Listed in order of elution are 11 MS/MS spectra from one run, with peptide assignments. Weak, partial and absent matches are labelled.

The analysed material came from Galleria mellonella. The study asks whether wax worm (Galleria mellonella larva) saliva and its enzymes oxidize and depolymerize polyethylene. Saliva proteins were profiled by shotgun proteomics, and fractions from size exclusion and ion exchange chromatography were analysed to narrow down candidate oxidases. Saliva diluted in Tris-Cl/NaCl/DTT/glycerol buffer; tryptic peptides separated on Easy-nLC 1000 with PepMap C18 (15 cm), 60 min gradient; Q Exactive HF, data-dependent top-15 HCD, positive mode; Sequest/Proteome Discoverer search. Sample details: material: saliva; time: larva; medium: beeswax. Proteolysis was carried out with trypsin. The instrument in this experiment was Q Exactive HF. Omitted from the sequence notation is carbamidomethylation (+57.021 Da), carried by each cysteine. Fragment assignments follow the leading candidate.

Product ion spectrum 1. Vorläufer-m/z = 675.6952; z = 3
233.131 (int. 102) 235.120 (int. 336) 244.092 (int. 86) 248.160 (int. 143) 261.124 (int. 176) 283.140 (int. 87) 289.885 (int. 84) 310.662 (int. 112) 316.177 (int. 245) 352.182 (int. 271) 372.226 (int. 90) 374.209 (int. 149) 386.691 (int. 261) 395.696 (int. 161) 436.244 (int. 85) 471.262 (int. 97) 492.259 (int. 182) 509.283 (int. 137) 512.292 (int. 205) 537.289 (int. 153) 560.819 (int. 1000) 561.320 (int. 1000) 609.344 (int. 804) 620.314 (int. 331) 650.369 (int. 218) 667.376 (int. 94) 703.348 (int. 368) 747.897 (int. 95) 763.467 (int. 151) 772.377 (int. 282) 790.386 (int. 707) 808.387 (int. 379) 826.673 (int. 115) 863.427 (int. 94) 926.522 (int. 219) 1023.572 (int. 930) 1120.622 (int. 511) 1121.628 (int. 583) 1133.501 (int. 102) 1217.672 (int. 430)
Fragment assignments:
y2 +TK	248.16
y4 +TS	436.24
y5 +T	537.29
y6 +I	650.37
y7 +I	763.47
y8 +Y	926.52
y9 +P	1023.57
y9^2+	512.29
y10 +P	1120.62
y10^2+	560.82
y11 +P	1217.67
y11^2+	609.34
b2 +HP	235.12
b5 +VSA	492.26
b6 +Q	620.31
b6^2+	310.66
b8 +TS	808.39
b3-H2O	316.18
b7-H2O	703.35
b7-H2O^2+	352.18
b8-H2O	790.39
b8-H2O^2+	395.70
int(PY-CO)	233.13
int(PY)	261.12
int(PYI)	374.21
int(PPYI)	471.26
y10^2+ iso1	561.32
y10 iso1	1121.63
Peptide: HPVSAQTSPPPYIITTSTK
Confidence: high
Modified residues: none
Chemical formula: C91H145N23O29
Monoisotopic mass: 2024.0579 Da
Cleavages seen: 12 of 18
Protein: Defense protein Hdd11 (LOC113516725, A0ABM3N2R1)
Taxon: Galleria mellonella

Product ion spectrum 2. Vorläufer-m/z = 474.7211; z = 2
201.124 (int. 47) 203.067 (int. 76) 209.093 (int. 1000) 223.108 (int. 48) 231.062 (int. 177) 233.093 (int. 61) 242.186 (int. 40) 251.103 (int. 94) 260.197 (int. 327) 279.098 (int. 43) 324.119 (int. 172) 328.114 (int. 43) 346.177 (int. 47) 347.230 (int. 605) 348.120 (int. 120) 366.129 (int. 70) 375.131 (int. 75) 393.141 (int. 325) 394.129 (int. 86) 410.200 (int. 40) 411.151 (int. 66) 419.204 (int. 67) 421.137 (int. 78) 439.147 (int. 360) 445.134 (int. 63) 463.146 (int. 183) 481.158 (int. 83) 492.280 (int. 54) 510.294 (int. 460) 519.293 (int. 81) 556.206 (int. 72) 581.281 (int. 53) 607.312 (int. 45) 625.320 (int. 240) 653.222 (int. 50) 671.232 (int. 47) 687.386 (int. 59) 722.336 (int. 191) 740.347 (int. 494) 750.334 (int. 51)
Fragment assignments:
y2 +LK	260.20
y3 +S	347.23
y4 +Y	510.29
y5 +D	625.32
y6 +D	740.35
y7^2+ +P	419.20
b2 +[-17.0265]-QP	209.09
b3 +D	324.12
b4 +D	439.15
y2-H2O	242.19
y4-H2O	492.28
y5-H2O	607.31
y6-H2O	722.34
y7-H2O^2+	410.20
b4-H2O	421.14
b6-H2O	671.23
a4	411.15
int(SL)	201.12
int(DD-CO)	203.07
int(YS-CO)	223.11
int(DD)	231.06
int(YS-H2O)	233.09
int(YS)	251.10
int(DY)	279.10
int(PDD)	328.11
int(DYS-H2O)	348.12
int(DYS)	366.13
int(DDYS)	481.16
Peptide: [-17.0265]-QPDDYSLK
Confidence: high
Modified residues: cyclisation to pyroglutamate on the N-terminus
Chemical formula: C42H61N9O16
Monoisotopic mass: 947.4236 Da
Cleavages seen: 6 of 7
Protein: Apolipophorin isoform X1 (LOC113521068, A0A6J1X726)
Taxon: Galleria mellonella

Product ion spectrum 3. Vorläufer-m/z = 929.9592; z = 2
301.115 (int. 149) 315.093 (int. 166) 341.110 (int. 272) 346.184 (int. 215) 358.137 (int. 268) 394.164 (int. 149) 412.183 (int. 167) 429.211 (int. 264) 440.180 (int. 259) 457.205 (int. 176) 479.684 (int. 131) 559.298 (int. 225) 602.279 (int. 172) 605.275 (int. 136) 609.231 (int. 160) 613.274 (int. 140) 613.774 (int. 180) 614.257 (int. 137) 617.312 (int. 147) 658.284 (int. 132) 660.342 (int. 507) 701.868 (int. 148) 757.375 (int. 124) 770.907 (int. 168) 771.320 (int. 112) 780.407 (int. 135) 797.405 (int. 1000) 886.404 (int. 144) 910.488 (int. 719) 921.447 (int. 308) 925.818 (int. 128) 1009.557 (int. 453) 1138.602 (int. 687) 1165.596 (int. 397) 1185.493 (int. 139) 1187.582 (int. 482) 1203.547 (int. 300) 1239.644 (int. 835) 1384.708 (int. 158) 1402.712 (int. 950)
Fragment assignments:
y3 +GNR	346.18
y5 +NV	559.30
y6 +T	660.34
y7 +H	797.41
y8 +I	910.49
y9 +V	1009.56
y10 +E	1138.60
y11 +T	1239.64
y12 +Y	1402.71
y12^2+	701.87
b3 +AND	301.12
b4 +G	358.14
b5 +V	457.21
b14^2+	757.38
y12-H2O	1384.71
y14-H2O^2+	770.91
b4-NH3	341.11
b5-NH3	440.18
a5	429.21
p-NH3^2+	921.45
int(YTE)	394.16
Peptide: ANDGVYTEVIHTNVGNR
Confidence: high
Modified residues: none
Chemical formula: C78H123N25O28
Monoisotopic mass: 1857.8969 Da
Cleavages seen: 11 of 16
Protein: Lipase member I-like isoform X1 (LOC113520899, A0A6J1WZT9)
Taxon: Galleria mellonella

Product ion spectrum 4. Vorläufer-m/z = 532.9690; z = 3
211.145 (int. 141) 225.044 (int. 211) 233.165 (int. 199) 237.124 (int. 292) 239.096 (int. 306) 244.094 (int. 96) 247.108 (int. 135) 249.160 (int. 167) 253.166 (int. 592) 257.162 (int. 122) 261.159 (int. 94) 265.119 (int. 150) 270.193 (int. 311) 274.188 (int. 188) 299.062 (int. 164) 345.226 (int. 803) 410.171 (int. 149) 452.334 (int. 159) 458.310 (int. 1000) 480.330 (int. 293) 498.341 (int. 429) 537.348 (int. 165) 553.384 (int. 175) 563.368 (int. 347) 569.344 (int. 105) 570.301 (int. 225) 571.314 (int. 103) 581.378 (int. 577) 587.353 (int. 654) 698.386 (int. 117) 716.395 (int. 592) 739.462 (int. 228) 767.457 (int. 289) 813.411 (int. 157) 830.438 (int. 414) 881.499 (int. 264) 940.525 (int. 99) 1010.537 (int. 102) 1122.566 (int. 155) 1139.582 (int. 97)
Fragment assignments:
y2 +VR	274.19
y3 +A	345.23
y4 +I	458.31
y5 +E	587.35
y6 +E	716.40
y7 +N	830.44
b2 +IR	270.19
b4 +PL	480.33
b5 +T	581.38
b6 +W	767.46
b7 +N	881.50
b8 +E	1010.54
b9 +E	1139.58
b9^2+	570.30
y2-NH3	257.16
y5-H2O	569.34
y6-H2O	698.39
y7-NH3	813.41
b2-NH3	253.17
b5-H2O	563.37
b9-NH3	1122.57
a4	452.33
a5	553.38
a6	739.46
int(PL)	211.15
int(NE)	244.09
Peptide: IRPLTWNEEIAVR
Confidence: high
Modified residues: none
Chemical formula: C72H117N21O20
Monoisotopic mass: 1595.8784 Da
Cleavages seen: 9 of 12
Protein: Hemocytin (LOC113515727, A0ABM3N1K1)
Taxon: Galleria mellonella

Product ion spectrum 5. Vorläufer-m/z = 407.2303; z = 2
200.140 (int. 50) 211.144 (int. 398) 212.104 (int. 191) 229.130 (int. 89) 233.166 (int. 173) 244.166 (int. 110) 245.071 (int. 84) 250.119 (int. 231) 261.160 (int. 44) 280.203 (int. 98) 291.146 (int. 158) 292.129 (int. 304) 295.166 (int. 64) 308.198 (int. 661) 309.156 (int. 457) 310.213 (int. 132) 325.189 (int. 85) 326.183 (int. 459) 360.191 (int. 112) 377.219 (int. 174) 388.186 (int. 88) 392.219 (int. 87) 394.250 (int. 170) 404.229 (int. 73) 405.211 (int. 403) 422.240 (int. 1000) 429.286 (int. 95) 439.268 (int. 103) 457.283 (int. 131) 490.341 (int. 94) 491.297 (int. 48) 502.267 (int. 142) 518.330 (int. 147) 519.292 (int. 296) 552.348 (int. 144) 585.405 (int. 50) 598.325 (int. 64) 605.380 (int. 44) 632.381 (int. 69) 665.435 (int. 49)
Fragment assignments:
y2 +LY	295.17
y3 +P	392.22
b2 +NP	212.10
b3 +P	309.16
b4 +I	422.24
b5 +P	519.29
b6 +L	632.38
b3-H2O	291.15
b3-NH3	292.13
b4-H2O	404.23
b4-NH3	405.21
b5-NH3	502.27
a5	491.30
int(PI)	211.14
int(PPI)	308.20
Peptide: NPPIPLY
Confidence: high
Modified residues: none
Chemical formula: C40H60N8O10
Monoisotopic mass: 812.4432 Da
Cleavages seen: 5 of 6
Protein: Uncharacterized protein LOC113523409 (LOC113523409, A0ABM3N6Z2)
Taxon: Galleria mellonella

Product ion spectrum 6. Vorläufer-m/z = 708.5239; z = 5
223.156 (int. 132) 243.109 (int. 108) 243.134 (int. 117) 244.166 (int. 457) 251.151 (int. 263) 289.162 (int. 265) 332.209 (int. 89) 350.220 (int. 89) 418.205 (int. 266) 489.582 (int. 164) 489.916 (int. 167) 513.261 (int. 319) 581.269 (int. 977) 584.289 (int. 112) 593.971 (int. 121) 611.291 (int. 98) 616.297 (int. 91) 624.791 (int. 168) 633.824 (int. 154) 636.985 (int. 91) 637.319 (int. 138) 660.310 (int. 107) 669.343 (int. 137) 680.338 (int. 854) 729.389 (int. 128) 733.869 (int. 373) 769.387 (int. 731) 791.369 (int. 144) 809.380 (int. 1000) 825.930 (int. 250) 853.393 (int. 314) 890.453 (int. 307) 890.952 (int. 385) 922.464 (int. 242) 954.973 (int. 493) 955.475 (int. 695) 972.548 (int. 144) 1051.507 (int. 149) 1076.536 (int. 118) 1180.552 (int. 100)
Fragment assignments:
y2 +PK	244.17
y8	972.55
b2 +NQ	243.11
b5 +ANR	584.29
b8 +PGD	853.39
b13-H2O^2+	624.79
b14-H2O^2+	660.31
Peptide: NQANRPGDPGSATAAEFDFCGCGWPHHMLIPK
Confidence: low

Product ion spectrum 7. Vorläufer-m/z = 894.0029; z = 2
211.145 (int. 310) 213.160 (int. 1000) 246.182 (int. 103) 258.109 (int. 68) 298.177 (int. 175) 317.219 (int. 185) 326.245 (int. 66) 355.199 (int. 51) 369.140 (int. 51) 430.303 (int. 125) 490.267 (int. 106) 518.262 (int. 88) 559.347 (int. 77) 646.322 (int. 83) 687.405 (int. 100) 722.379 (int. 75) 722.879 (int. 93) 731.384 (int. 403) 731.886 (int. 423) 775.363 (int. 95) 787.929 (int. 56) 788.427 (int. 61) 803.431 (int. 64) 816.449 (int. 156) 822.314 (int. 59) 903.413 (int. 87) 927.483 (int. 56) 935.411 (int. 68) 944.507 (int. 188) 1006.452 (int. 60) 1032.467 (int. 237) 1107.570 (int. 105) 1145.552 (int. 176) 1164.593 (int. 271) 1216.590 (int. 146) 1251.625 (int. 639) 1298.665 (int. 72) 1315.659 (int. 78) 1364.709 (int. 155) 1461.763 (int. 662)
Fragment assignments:
y2 +VK	246.18
y3 +A	317.22
y4 +I	430.30
y5 +E	559.35
y6 +Q	687.41
y7 +E	816.45
y8 +Q	944.51
y9 +Y	1107.57
y10 +G	1164.59
y11 +S	1251.63
y12 +L	1364.71
y13 +P	1461.76
y13^2+	731.38
y14^2+ +I	787.93
b2 +IV	213.16
b3 +I	326.25
y8-NH3	927.48
y13-H2O^2+	722.38
y13-NH3^2+	722.88
int(IP)	211.15
int(QE)	258.11
int(PLS)	298.18
int(PLSG)	355.20
int(PLSGY)	518.26
int(PLSGYQ)	646.32
y13^2+ iso1	731.89
y14^2+ iso1	788.43
Peptide: IVIPLSGYQEQEIAVK
Confidence: high
Modified residues: none
Chemical formula: C82H135N19O25
Monoisotopic mass: 1785.9877 Da
Cleavages seen: 13 of 15

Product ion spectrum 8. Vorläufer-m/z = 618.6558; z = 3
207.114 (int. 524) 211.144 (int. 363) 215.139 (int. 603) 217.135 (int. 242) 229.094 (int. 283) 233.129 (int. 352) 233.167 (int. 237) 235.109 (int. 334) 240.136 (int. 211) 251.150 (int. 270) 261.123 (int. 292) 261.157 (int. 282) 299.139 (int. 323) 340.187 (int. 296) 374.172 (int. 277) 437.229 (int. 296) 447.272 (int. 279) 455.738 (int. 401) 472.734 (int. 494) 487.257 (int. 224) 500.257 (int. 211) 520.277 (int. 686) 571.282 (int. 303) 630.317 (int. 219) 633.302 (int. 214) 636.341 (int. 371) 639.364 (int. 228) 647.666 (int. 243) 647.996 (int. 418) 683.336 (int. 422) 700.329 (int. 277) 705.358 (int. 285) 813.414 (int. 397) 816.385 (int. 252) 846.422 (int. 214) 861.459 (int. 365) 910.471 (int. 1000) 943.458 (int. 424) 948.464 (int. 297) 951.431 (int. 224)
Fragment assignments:
y2 +NK	261.16
y4 +FY	571.28
y5 +E	700.33
y6 +L	813.41
y7 +P	910.47
y7^2+	455.74
b2 +AY	235.11
b6	633.30
a2	207.11
int(PLE)	340.19
int(PLEF)	487.26
Peptide: AYNNLGPLTPLEFYNK
Confidence: fairly high
Modified residues: none
Chemical formula: C87H128N20O25
Monoisotopic mass: 1852.9359 Da
Cleavages seen: 7 of 15
Protein: Bleomycin hydrolase (LOC113515110, A0ABM3ML01)
Taxon: Galleria mellonella

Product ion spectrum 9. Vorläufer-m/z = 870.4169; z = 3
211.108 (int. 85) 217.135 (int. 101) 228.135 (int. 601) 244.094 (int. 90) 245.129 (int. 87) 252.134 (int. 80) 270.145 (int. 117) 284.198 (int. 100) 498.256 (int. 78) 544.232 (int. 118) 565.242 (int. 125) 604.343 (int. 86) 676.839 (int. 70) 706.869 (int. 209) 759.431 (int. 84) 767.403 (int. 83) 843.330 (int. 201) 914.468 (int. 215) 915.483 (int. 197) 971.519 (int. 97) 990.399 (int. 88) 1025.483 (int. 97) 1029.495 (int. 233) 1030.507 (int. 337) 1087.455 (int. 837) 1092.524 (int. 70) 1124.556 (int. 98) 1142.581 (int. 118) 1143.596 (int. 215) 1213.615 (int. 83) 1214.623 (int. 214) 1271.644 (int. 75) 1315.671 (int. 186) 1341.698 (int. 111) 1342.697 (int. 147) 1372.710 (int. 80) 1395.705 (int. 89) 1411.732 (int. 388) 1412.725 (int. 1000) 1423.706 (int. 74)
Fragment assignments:
y4	565.24
y6 +YD	843.33
y7 +F	990.40
y8 +P	1087.46
y8^2+	544.23
b9	1025.48
b10 +V	1124.56
b12^2+ +ID	676.84
b13 +A	1423.71
a13	1395.71
Peptide: VSPLHPCFSVIDAVPFYDECTR
Confidence: fairly high
Modified residues: only the fixed ones
Chemical formula: C117H173N29O35S2
Monoisotopic mass: 2608.2090 Da
Cleavages seen: 8 of 21
Protein: Uncharacterized protein LOC113509342 (LOC113509342, A0ABM3MHY7)
Taxon: Galleria mellonella

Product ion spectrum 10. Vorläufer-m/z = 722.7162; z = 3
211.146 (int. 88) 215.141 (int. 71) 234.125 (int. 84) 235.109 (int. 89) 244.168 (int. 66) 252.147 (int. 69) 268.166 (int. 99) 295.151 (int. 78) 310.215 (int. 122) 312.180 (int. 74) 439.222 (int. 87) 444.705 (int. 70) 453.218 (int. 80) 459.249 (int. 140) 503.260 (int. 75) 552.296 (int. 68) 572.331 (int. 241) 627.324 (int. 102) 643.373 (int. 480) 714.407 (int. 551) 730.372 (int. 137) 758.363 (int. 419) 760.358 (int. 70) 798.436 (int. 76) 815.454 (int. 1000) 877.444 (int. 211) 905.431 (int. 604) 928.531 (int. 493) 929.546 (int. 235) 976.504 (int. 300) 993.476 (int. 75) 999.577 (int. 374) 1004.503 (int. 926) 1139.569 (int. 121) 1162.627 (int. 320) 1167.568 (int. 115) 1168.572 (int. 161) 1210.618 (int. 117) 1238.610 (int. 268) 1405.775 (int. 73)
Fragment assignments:
y2 +HR	312.18
y3 +F	459.25
y4 +I	572.33
y5 +A	643.37
y6 +A	714.41
y7 +T	815.45
y8 +L	928.53
y9 +A	999.58
y10 +Y	1162.63
b6	627.32
b7 +M	758.36
b8 +F	905.43
b8^2+	453.22
b9 +V	1004.50
b10 +Y	1167.57
b11 +A	1238.61
y2-NH3	295.15
y7-NH3	798.44
b5-H2O	552.30
b8-NH3^2+	444.71
a7	730.37
a9	976.50
a10	1139.57
int(LT)	215.14
int(YA)	235.11
b10 iso1	1168.57
Peptide: ERINGGMFVYALTAAIFHR
Confidence: high
Modified residues: none
Chemical formula: C99H152N28O25S
Monoisotopic mass: 2165.1204 Da
Cleavages seen: 12 of 18
Protein: Basic juvenile hormone-suppressible protein 1 (LOC113509921, A0A6J1WF64)
Taxon: Galleria mellonella

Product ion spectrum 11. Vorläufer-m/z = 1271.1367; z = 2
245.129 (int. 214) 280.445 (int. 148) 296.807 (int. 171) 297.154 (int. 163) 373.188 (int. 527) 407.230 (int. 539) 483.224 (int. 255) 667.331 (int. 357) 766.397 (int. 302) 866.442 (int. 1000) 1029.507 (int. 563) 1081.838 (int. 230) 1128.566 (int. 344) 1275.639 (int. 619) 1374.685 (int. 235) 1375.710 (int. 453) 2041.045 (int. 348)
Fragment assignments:
y3 +PYK	407.23
y7	866.44
y8 +Y	1029.51
y9 +V	1128.57
y10 +F	1275.64
y16	2041.05
b6-H2O	483.22
int(PF)	245.13
int(QAP)	297.15
int(PFQ)	373.19
int(PFQFFV)	766.40
Peptide: GTEGGVPFQFFVFVYPYQAPYK
Confidence: fairly high
Modified residues: none
Chemical formula: C127H169N25O31
Monoisotopic mass: 2540.2416 Da
Cleavages seen: 6 of 21
Protein: Arylphorin-like (LOC113516215, A0ABM3N0F0)
Taxon: Galleria mellonella